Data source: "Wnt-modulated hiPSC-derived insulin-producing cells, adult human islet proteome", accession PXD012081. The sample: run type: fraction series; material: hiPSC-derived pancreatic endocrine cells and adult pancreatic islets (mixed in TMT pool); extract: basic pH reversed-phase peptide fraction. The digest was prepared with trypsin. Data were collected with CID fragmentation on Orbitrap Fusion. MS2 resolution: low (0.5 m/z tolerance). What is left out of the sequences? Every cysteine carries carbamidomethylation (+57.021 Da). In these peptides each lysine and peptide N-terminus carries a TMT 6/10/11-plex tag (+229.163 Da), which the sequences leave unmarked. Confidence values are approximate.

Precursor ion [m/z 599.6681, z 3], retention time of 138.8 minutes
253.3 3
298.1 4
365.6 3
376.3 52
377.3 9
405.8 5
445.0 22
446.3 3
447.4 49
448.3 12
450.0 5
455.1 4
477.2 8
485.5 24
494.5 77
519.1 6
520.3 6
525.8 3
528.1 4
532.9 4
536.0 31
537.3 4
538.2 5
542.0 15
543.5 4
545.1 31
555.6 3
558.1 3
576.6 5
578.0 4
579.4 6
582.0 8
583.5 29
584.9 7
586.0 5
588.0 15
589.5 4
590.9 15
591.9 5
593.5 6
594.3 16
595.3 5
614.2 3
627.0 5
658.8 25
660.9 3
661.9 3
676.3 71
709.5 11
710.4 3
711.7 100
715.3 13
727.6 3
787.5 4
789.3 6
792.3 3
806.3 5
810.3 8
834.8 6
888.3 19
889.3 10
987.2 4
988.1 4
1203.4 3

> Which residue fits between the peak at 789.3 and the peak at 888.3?
The residue mass of valine (V) is 99.1, which matches the gap of 99.0.

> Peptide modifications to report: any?
No, nothing to report.

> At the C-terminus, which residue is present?
Lysine, written K.

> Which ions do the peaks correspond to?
{"y1": 376.3, "y2": 447.4, "y3": 594.3, "y4": 709.5, "y5": 810.3, "y5^2+": 405.8, "b5": 789.3, "b6": 888.3, "b6^2+": 445.0, "b7^2+": 494.5, "b8^2+": 545.1, "b10^2+": 676.3, "b11^2+": 711.7, "y5-18": 792.3, "b7-18^2+": 485.5, "b8-18^2+": 536.0, "y1 iso1": 377.3, "y2 iso1": 448.3, "y3 iso1": 595.3, "y4 iso1": 710.4, "b6 iso1": 889.3}

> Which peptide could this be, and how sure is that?
AEPDFVVTDFAK (99%)

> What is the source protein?
Ubiquitin-like modifier-activating enzyme 1 (UBA1, P22314), residues 311 to 322.